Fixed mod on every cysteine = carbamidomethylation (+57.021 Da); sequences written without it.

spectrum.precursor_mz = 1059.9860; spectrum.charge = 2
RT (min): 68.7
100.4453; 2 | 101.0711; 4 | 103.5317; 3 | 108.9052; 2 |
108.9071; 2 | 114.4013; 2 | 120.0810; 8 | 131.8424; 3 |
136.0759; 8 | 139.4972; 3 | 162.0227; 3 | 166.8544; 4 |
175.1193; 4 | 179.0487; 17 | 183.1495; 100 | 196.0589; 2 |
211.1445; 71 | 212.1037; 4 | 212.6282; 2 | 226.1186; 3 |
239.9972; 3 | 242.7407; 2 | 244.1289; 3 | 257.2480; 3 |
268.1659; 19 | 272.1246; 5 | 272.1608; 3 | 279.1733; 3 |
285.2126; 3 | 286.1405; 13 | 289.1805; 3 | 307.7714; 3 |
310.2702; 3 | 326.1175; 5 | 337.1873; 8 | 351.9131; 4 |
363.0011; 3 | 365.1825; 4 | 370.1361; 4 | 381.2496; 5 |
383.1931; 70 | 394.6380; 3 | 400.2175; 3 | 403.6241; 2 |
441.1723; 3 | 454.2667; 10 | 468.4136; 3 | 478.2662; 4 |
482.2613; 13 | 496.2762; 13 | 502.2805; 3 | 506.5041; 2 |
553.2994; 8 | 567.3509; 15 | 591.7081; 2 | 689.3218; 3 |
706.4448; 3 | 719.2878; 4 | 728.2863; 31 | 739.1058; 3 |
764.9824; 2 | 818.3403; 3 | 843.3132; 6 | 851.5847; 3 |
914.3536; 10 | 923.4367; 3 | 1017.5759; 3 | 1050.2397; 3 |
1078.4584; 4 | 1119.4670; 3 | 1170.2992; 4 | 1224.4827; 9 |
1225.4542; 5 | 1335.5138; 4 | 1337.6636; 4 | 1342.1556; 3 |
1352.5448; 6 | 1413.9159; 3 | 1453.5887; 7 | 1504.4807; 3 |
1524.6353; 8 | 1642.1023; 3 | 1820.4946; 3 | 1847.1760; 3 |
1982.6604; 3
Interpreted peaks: y1 +C = 179.05, y2 +F = 326.12, y5 +RDM = 728.29, y6 +D = 843.31, y7 +A = 914.35, y9 +YF = 1224.48, y10 +Q = 1352.54, y11 +T = 1453.59, y12 +A = 1524.64, b2 +LP = 211.14, b4 +IG = 381.25, b5 +D = 496.28, y10-NH3 = 1335.51, b5-H2O = 478.27, a2 = 183.15, PIG internal = 268.17, GDV internal = 272.12, VAT internal = 272.16, IGD internal = 286.14, PIGD internal = 383.19, VATQ internal = 400.22, PIGDV internal = 482.26, PIGDVA internal = 553.30, imm(Q) = 101.07, imm(F) = 120.08, imm(Y) = 136.08
Top hit: LPIGDVATQYFADRDMFC
Probability correct: 99%
Modified residues: only the fixed ones | Mass error: +1.1 ppm | Share of listed intensity explained: 69% | Cleavages seen: 12 of 17 | Source protein: T-complex protein 1 subunit eta (CCT7, Q99832) | Position in protein: 293-310 | Taxon: Homo sapiens | Observed mass: 2117.957 Da | Order not fixed by the main ion series: L1-P2, I3-G4, Y10-F11, R14-M16

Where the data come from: organism=Homo sapiens. Sample details: clinical group: histologically normal; time: adult; material: monocytes; extract: basic reversed-phase peptide fractionation; method: basic reversed-phase fractionation, LTQ Orbitrap Velos; fraction: 16. Tandem mass spectra were obtained by HCD.